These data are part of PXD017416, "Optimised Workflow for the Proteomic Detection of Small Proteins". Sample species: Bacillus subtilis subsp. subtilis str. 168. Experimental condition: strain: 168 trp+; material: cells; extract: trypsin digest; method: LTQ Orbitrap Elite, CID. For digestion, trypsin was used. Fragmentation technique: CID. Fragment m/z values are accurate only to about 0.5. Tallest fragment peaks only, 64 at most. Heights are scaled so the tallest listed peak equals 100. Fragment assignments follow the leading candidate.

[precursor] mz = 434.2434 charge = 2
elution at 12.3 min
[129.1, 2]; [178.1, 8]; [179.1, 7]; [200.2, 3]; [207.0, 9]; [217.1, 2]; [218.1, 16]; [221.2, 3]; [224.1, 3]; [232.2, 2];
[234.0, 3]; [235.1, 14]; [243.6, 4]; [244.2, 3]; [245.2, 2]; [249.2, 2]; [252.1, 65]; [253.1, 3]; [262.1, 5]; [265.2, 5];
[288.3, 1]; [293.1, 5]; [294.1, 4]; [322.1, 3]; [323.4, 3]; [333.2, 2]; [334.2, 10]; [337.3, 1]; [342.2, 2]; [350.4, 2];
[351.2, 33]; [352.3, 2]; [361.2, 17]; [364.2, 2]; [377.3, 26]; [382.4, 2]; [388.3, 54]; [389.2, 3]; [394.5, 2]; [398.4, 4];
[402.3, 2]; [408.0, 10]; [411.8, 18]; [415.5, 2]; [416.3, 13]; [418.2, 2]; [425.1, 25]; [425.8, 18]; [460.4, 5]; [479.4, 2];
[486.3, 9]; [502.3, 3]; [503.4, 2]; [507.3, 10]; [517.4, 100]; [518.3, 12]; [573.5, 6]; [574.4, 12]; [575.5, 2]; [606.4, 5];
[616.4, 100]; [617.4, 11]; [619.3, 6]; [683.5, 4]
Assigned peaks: y5+ (517.4); y6+ (616.4); b2+ (252.1); b3+ (351.2); y7++ (377.3); precursor-H2O++ (425.1); y3+ (361.2); y5+ isotope (518.3); y6+ isotope (617.4); b5+ (507.3); b4+ (408.0); y2+ (262.1); b6+ (606.4); b2-H2O+ (234.0); y2-H2O+ (244.2); a2+ (224.1); b3+ isotope (352.3)
Leading candidate: [Carbamidomethyl]-GHVGVVSR
Estimated probability: 0.75
Could also be: GH[Carbamidomethyl]VGVVSR (confidence 0.10)
The fragments leave the site open.
Species: Bacillus subtilis
Measured neutral mass: 866.472 Da